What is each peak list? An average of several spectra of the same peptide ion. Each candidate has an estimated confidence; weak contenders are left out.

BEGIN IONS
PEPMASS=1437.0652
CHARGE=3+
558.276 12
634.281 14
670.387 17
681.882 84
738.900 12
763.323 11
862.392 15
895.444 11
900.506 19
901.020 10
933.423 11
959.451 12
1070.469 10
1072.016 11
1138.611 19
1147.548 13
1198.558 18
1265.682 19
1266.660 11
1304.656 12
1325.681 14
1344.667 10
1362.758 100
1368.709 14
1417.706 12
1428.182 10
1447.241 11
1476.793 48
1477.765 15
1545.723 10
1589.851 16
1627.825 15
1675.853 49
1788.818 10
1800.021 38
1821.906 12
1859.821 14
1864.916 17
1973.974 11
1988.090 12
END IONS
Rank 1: LGILDASEC[Carbamidomethyl]PPTYGVKPGLVVGLIAGGEYAIQHAVEGAEDSR
P(correct): 90%
Share of listed intensity explained: 31% | From protein: N-acetylmuramic acid 6-phosphate etherase (murQ, P76535) | Order not fixed by the main ion series: L1-S7, E8-C9, P10-Y13, G14-V15, P17-V21, G22-I24, G26-E28, Y29-I31, G37-R42
Peak labels: 1675.853 [y33 2+], 1198.558 [y11], 670.387 [b7], 862.392 [y8], 1368.709 [y27 2+], 634.281 [y6], 1859.821 [y18], 959.451 [b9], 1304.656 [y26 2+], 1417.706 [b13], 1072.016 [y21 2+], 933.423 [y9], 763.323 [y7], 1070.469 [y10], 1545.723 [y14], 1788.818 [y17]

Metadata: This sample is of Escherichia coli origin. Fragmentation was carried out by HCD.